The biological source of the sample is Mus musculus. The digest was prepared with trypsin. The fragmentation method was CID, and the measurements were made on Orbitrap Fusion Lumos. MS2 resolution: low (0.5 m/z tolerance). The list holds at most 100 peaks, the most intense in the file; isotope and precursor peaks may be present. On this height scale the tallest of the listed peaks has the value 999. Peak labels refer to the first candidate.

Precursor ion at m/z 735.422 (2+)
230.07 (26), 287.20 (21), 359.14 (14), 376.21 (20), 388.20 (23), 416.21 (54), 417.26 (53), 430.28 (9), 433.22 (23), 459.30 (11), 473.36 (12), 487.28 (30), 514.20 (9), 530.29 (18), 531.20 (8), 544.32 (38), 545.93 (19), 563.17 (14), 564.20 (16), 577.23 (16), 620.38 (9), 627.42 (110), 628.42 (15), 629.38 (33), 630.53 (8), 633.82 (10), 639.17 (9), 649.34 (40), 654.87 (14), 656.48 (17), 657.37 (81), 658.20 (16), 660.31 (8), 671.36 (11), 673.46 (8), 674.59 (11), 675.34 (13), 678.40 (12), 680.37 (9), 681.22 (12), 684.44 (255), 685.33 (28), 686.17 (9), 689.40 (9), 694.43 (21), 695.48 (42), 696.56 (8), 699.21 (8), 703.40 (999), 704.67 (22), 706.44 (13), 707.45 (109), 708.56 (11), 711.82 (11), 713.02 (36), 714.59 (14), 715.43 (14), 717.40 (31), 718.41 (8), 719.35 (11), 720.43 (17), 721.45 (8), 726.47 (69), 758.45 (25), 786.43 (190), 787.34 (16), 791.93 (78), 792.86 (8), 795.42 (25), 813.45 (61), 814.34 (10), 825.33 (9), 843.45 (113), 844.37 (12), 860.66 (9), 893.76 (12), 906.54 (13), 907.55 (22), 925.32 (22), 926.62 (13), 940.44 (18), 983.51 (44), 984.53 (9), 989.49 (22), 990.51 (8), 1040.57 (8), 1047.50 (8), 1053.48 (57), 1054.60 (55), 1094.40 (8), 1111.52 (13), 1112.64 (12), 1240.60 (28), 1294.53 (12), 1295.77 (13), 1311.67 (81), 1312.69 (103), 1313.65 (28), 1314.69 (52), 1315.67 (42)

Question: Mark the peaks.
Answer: 376.21 -> y1 | 433.22 -> y2 | 627.42 -> y4 | 684.44 -> y5 | 813.45 -> y6 | 983.51 -> y8 | 287.20 -> b1 | 416.21 -> b2 | 487.28 -> b3 | 544.32 -> b4 | 657.37 -> b5 | 786.43 -> b6 | 843.45 -> b7 | 795.42 -> y6-H2O | 388.20 -> a2 | 629.38 -> a5 | 758.45 -> a6 | 726.47 -> p-H2O++ | 628.42 -> y4 M+1 | 658.20 -> b5 M+1 | 685.33 -> y5 M+1 | 787.34 -> b6 M+1 | 814.34 -> y6 M+1 | 844.37 -> b7 M+1 | 984.53 -> y8 M+1

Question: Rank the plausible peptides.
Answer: (tmt)-GEAGLEGPPGK(tmt)
ID confidence: 99%
Could also be: none found